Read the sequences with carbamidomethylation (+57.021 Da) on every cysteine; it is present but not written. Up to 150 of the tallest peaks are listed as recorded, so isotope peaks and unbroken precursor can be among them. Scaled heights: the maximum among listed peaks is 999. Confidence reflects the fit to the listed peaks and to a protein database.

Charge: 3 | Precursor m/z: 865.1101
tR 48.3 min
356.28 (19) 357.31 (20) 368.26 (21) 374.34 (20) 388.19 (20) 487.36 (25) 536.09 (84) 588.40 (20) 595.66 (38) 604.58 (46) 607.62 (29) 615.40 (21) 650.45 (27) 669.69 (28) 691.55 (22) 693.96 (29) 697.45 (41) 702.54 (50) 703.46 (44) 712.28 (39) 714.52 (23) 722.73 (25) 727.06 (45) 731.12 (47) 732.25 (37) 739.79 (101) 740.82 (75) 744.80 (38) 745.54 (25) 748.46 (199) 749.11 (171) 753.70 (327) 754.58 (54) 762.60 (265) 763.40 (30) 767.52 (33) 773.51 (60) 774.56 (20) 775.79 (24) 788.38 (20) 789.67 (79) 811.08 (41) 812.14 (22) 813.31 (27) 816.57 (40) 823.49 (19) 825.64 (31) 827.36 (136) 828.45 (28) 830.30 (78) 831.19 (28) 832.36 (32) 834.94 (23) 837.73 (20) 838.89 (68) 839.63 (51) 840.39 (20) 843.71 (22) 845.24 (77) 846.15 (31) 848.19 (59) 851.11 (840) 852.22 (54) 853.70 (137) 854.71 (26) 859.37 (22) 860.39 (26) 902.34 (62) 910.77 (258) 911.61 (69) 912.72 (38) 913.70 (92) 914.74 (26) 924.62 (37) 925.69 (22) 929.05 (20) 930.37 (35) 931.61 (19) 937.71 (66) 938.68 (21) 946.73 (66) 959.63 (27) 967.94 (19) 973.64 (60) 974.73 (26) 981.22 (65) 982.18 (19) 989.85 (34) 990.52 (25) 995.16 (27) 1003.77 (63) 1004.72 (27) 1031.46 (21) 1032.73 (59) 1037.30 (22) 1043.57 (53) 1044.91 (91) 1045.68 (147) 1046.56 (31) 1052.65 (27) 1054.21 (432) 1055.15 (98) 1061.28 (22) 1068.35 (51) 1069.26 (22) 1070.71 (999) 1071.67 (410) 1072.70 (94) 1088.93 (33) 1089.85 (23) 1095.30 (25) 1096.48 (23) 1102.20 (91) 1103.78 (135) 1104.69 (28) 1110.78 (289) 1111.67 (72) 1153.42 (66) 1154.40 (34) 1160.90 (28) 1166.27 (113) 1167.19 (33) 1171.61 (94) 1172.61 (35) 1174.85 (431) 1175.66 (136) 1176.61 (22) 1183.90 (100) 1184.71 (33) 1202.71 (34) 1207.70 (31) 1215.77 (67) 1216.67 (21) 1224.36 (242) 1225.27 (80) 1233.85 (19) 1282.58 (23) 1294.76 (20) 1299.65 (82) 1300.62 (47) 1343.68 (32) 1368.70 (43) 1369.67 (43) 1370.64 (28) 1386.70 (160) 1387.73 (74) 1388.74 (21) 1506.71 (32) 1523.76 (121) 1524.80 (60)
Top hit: [Carbamyl]-ALCAEADRLQQSHPLSASQIQVK (prob. 80%)
Fragment annotation:
  1070.71 y_10
  1054.21 b_19²⁺
  1174.85 b_21²⁺
  1071.67 y_10 13C
  753.70 b_13-H2O²⁺
  1110.78 b_20²⁺
  762.60 b_13²⁺
  910.77 y_16²⁺
  1224.36 b_22²⁺
  1386.70 b_12
  827.36 y_22³⁺
  1103.78 y_20²⁺
  1523.76 b_13
  1183.90 y_21²⁺
  1171.61 b_10
  536.09 y_10²⁺
  1299.65 b_11
  1387.73 b_12 13C
  773.51 y_7
  1524.80 b_13 13C
  973.64 y_9
  1043.57 b_9
  702.54 y_6
  1300.62 b_11 13C
  930.37 b_8
  1172.61 b_10 13C
  1207.70 y_11
  974.73 y_9 13C
  615.40 y_5
  388.19 b_3
  1294.76 y_12
  588.40 b_5
  374.34 y_3
  774.56 y_7 13C

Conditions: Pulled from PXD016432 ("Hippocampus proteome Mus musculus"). The sample was prepared from Mus musculus. The peptides come from proteins digested with trypsin. Acquisition: CID on Orbitrap Fusion ETD. Fragment masses are of low resolution, good to about 0.5 m/z.